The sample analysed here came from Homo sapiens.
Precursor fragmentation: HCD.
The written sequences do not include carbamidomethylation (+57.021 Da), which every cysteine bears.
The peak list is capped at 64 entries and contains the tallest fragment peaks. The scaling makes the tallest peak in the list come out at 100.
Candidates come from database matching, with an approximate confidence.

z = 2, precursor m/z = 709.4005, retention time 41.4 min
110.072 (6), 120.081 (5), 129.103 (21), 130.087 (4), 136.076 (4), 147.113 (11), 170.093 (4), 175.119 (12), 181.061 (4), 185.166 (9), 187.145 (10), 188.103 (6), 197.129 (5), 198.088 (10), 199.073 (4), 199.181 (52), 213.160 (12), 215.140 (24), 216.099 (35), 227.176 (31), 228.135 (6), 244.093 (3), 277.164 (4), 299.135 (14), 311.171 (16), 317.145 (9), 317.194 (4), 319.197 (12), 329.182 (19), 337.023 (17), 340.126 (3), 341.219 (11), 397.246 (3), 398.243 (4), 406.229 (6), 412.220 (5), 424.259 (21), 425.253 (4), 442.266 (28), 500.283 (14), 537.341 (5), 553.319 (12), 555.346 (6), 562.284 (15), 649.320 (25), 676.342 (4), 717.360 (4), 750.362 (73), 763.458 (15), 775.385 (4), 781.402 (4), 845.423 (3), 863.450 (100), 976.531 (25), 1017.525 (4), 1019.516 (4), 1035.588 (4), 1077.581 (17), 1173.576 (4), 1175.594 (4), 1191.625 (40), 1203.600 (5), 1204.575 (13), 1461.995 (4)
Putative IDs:
1. LINTLITSGADTAK, confident
Mods: none; Matched intensity: 74%; Residues whose order the peaks leave open: G9-D11, T12-A13
Peaks accounted for: 147.113 y1 | 319.197 y3 | 562.284 y6 | 649.320 y7 | 750.362 y8 | 863.450 y9 | 976.531 y10 | 1077.581 y11 | 1191.625 y12 | 227.176 b2 | 341.219 b3 | 442.266 b4 | 555.346 b5 | 129.103 y1-H2O | 130.087 y1-NH3 | 424.259 b4-H2O | 537.341 b5-H2O | 199.181 a2 | 187.145 int. TL-CO | 188.103 int. NT-CO | 197.129 int. TL-H2O | 198.088 int. NT-H2O | 215.140 int. TL | 216.099 int. NT | 228.135 int. IN | 244.093 int. GAD | 311.171 int. INT-H2O | 317.145 int. TSGA | 329.182 int. INT